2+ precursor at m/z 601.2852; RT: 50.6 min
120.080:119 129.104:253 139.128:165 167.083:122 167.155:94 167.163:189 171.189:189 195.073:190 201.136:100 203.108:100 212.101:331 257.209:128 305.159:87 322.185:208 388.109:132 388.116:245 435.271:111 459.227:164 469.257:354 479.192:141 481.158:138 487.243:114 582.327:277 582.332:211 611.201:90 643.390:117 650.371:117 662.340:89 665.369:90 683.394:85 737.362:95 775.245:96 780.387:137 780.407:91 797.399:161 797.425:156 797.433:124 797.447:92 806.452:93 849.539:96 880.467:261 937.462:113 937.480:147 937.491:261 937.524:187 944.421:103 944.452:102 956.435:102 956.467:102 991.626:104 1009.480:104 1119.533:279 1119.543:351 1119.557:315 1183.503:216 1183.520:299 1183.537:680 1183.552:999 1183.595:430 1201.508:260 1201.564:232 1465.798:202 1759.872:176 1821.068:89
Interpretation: QEM[Oxidation]NTLFRF
Assignment confidence: 90%
Molecular formula: C53H80N14O16S; Monoisotopic mass: 1200.5597 Da; Precursor error: -3.2 ppm; Measured neutral mass: 1200.556 Da; Residues the ladder does not order: Q1-E2, R8-F9
Peak assignments: 120.080 (imm F), 305.159 (y2-NH3), 322.185 (y2), 388.116 (b3-NH3), 469.257 (y3), 582.332 (y4), 665.369 (y5-H2O), 683.394 (y5), 780.407 (y6-NH3), 797.433 (y6), 880.467 (y7-CH4SO), 944.452 (y7), 1201.564 (parent)

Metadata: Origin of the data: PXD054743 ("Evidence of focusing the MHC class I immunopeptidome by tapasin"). The sample is from Homo sapiens. Experimental condition: strain: LCL 721.220; material: B-lymphoblast cell line; genotype: HLA-B*44:02 with tapasin; extract: MHC class I immunoaffinity purified peptides, acid eluted; fraction: 2. No protease was used to prepare these peptides. Mass spectrometer used: TripleTOF 5600.